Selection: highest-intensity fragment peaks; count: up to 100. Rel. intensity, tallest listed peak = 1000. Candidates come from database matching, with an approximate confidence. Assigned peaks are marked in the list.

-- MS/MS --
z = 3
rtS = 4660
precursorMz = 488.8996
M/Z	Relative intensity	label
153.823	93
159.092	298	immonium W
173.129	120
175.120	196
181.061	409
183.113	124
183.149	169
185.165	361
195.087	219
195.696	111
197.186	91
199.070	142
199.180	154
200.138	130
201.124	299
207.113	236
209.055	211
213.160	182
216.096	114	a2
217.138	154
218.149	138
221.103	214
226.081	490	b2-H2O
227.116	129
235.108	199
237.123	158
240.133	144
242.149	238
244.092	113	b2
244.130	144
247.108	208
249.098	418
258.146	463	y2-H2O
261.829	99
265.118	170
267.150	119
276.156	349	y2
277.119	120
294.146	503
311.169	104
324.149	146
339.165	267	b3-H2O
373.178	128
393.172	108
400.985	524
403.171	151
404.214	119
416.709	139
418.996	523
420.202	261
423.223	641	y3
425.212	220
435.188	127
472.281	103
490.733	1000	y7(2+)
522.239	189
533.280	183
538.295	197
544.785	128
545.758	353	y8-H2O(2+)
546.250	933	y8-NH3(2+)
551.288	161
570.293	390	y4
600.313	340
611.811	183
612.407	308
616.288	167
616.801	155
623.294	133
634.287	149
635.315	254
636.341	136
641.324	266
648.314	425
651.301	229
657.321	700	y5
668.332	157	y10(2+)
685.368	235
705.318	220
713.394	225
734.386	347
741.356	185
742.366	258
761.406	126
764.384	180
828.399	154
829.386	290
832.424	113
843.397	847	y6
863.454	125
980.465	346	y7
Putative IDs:
  ENLQHWSFFEK | high, 99%
Monoisotopic mass: 1463.6834 Da
Precursor error: -4.4 ppm
Bonds covered: 8 of 10
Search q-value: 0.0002
Observed mass: 1463.677 Da
Stretches of unproven order: L3-Q4, E10-K11

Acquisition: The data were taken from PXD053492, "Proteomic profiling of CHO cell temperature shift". The sample material stems from Cricetulus griseus. The sample: strain: CHO-K1 (monoclonal antibody producing); material: cells; medium: SFM-II; treatment: temperature shift to 31 °C. Digestion enzyme: trypsin. These are HCD spectra acquired on Orbitrap Eclipse.